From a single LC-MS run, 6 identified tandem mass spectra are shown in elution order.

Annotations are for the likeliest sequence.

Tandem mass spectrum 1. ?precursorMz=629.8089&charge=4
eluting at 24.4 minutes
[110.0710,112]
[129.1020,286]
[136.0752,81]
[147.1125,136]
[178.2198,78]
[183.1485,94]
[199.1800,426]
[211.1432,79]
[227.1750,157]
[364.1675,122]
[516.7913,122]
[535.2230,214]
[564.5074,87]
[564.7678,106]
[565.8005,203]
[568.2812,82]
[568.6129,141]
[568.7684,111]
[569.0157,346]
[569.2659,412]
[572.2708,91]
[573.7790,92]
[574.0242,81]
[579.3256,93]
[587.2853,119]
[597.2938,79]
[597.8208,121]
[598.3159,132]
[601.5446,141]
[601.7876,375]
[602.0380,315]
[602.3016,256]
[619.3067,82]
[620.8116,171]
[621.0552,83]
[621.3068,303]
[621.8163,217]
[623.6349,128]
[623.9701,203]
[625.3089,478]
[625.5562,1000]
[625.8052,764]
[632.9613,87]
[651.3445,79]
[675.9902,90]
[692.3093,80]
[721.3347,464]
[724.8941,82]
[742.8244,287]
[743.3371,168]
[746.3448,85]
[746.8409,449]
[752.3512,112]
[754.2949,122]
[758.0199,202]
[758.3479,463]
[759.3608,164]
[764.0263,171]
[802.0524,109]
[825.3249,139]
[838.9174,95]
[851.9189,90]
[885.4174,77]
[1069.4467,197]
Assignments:
  625.5562 p-NH3^4
  625.8052 p-NH3^4 13C
  625.3089 p-H2O^4
  721.3347 y18^3
  199.1800 a2
  742.8244 y13^2
  129.1020 y1-H2O
  535.2230 y9^2
  1069.4467 y9
  764.0263 y19^3
  227.1750 b2
  825.3249 y7
  147.1125 y1
  364.1675 y3
  754.2949 y6
  516.7913 b8^2
  110.0710 immonium H
  632.9613 y16^3
  692.3093 y12^2
  651.3445 b11-H2O^2
Ranking: {"LLQHQKFHTGEKPFAC[Carbamidomethyl]TEC[Carbamidomethyl]GK": "99%"}

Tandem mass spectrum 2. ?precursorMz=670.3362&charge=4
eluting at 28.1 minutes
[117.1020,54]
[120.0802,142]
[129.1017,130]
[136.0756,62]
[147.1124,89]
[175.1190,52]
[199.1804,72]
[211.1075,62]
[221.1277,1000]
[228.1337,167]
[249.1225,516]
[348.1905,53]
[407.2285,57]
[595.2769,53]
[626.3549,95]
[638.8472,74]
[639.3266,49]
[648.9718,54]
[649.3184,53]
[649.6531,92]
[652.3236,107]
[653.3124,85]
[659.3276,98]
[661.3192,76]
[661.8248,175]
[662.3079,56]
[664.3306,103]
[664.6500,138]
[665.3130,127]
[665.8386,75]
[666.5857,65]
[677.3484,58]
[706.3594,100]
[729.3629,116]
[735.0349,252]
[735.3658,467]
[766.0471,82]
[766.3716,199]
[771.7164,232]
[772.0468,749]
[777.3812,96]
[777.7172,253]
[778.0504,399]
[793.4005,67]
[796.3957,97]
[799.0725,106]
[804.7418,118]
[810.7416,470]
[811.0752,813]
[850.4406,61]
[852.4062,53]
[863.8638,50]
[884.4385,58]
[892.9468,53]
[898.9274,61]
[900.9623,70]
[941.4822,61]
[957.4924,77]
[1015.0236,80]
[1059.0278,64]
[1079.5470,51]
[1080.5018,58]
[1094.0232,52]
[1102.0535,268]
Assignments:
  221.1277 a2
  811.0752 y20^3 13C
  249.1225 b2
  810.7416 y20^3
  735.3658 b13-H2O^2
  778.0504 y19^3 13C
  1102.0535 y18^2
  777.7172 y19^3
  735.0349 y18^3
  228.1337 int(VQ)
  120.0802 immonium F
  129.1017 y1-H2O
  147.1124 y1
  1015.0236 y16^2
  957.4924 y15^2
  665.8386 p-H2O^4
  900.9623 y14^2
  136.0756 immonium Y
  941.4822 y7
  850.4406 y13^2
  407.2285 y3
  348.1905 b3
Ranking: {"TFVQSSDLTSHQRIHNYEKPYK": "90%"}

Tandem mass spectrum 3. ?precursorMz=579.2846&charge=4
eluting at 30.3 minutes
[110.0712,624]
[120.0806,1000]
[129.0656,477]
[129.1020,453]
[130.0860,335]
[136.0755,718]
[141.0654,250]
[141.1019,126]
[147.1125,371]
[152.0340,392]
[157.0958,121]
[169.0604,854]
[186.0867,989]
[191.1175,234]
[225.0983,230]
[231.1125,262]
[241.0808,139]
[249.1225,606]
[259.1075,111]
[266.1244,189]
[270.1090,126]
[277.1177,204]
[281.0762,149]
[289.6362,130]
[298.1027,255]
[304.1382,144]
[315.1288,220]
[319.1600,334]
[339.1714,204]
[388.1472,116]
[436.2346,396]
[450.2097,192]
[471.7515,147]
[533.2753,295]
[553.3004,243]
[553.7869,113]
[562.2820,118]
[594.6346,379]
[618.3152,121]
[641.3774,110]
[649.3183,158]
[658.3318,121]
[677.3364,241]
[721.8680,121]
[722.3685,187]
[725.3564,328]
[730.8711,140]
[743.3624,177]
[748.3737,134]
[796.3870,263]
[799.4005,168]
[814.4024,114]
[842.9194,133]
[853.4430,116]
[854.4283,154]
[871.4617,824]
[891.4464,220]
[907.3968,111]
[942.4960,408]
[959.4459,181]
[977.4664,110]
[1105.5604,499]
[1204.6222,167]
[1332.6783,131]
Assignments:
  120.0806 immonium F
  186.0867 b2
  169.0604 b2-NH3
  871.4617 y8
  136.0755 immonium Y
  110.0712 immonium H
  249.1225 int(EF-CO)
  1105.5604 y10
  129.1020 y1-H2O
  942.4960 y9
  436.2346 y8^2
  594.6346 y16^3
  147.1125 y1
  130.0860 y1-NH3
  319.1600 y3
  533.2753 y14^3
  298.1027 b3-NH3
  677.3364 int(PSHQQV)
  225.0983 int(SH)
  891.4464 y16^2
  315.1288 b3
  277.1177 int(EF)
  450.2097 int(PSHQ)
  266.1244 int(HQ)
  722.3685 y13-NH3^2
  799.4005 y14^2
  1204.6222 y11
  854.4283 y8-NH3
  471.7515 y9^2
  730.8711 y13^2
  842.9194 y15^2
  1332.6783 y12
  618.3152 y17^3
  658.3318 y12-NH3^2
  721.8680 y13-H2O^2
  562.2820 y15^3
  853.4430 y8-H2O
  259.1075 int(EF-H2O)
Ranking: {"GQEFAPSHQQVYAPLRADGDK": "99%"}

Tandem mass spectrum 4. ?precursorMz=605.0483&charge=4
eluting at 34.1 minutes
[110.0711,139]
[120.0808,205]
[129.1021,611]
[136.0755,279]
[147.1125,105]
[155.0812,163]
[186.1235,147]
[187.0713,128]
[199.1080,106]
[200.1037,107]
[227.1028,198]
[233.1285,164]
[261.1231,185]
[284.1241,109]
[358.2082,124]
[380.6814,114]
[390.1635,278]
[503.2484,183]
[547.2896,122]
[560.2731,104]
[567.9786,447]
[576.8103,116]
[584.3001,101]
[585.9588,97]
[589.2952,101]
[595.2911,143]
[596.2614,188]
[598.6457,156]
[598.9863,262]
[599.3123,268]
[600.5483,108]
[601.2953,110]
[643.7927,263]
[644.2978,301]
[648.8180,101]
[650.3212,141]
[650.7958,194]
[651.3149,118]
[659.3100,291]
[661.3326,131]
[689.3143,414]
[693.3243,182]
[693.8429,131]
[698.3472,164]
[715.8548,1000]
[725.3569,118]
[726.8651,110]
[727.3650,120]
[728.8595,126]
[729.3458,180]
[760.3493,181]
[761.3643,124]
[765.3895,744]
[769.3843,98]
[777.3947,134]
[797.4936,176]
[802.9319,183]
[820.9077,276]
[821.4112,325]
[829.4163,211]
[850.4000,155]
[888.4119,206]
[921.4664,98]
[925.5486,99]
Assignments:
  715.8548 y12^2
  765.3895 y13^2
  129.1021 y1-H2O
  689.3143 b6
  821.4112 y14-NH3^2 13C
  659.3100 y11^2
  136.0755 immonium Y
  390.1635 b3
  820.9077 y14-NH3^2
  829.4163 y14^2
  888.4119 b8
  227.1028 b2
  650.7958 y11-NH3^2
  503.2484 b4
  760.3493 b7
  595.2911 y10^2
  110.0711 immonium H
  187.0713 int(GE)
  600.5483 p-H2O^4
  200.1037 int(AQ)
  199.1080 a2
  147.1125 y1
  560.2731 b5
  921.4664 y8
Ranking: {"PEYIGEAQVLQMHSSQNTEKK": "99%"}

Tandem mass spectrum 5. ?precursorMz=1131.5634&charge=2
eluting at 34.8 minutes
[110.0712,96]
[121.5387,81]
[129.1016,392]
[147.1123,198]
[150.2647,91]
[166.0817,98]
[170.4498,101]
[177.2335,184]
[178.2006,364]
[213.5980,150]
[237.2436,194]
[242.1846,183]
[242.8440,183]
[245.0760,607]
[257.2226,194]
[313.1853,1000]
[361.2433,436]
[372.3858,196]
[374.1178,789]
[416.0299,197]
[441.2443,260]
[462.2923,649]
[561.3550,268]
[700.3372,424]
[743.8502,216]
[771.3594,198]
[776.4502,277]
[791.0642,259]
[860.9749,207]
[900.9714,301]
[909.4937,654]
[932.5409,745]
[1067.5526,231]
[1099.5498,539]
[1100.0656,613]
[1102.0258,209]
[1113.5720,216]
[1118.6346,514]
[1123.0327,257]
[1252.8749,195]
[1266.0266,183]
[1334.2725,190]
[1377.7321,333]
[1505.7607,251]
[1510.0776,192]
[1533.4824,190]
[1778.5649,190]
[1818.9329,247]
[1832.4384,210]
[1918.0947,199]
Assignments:
  313.1853 int(PSK)
  374.1178 b3
  932.5409 y9
  909.4937 y17^2
  462.2923 y4
  245.0760 b2
  1118.6346 y11
  361.2433 y3
  700.3372 int(PSKQC[Carbamidomethyl]V)
  129.1016 y1-H2O
  1377.7321 y13
  900.9714 y17-NH3^2
  776.4502 y7
  561.3550 y5
  441.2443 int(PSKQ)
  1123.0327 p-NH3^2
  743.8502 b14^2
  860.9749 y16^2
  147.1123 y1
  242.1846 y2-H2O
Ranking: {"DEEAPSKQC[Carbamidomethyl]VSVGVSQVTTLK": "99%"}

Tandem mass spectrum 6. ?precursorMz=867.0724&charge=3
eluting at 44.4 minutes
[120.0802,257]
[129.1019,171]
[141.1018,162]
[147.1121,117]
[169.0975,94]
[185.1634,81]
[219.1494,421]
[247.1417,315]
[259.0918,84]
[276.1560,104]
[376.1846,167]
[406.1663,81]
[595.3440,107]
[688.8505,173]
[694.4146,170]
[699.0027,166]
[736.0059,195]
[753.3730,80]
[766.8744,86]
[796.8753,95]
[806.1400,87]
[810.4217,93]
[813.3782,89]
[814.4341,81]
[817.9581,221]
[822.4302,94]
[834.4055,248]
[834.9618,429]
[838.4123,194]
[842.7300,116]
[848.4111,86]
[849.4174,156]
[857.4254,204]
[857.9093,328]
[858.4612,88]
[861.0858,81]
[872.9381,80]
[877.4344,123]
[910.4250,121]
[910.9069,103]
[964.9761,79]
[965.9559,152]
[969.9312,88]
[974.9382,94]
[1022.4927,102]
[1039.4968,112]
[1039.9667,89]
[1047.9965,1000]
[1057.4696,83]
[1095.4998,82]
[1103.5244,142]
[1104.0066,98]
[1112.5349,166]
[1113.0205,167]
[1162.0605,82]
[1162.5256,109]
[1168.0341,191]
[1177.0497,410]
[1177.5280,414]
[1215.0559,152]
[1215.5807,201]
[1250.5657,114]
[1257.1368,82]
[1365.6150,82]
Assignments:
  1047.9965 y17^2
  219.1494 a2
  1177.0497 y19^2
  247.1417 b2
  120.0802 immonium F
  1168.0341 y19-H2O^2
  129.1019 y1-H2O
  376.1846 b3
  1112.5349 y18^2
  1103.5244 y18-H2O^2
  877.4344 y14^2
  147.1121 y1
  1250.5657 y20^2
  1039.4968 y17-NH3^2
  1162.5256 b19^2
  276.1560 y2
  1104.0066 y18-NH3^2
  1039.9667 b17-NH3^2
  1365.6150 y11
  861.0858 p-H2O^3
Ranking: {"VFEEPEDFLKHC[Carbamidomethyl]QADHLLDEK": "90%"}

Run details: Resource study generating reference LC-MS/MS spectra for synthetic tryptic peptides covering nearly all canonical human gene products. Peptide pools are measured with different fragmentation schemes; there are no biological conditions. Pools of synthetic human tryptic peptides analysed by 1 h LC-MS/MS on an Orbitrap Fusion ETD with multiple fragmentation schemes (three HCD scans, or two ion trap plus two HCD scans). Fragmentation method: HCD. The peptides are synthetic standards.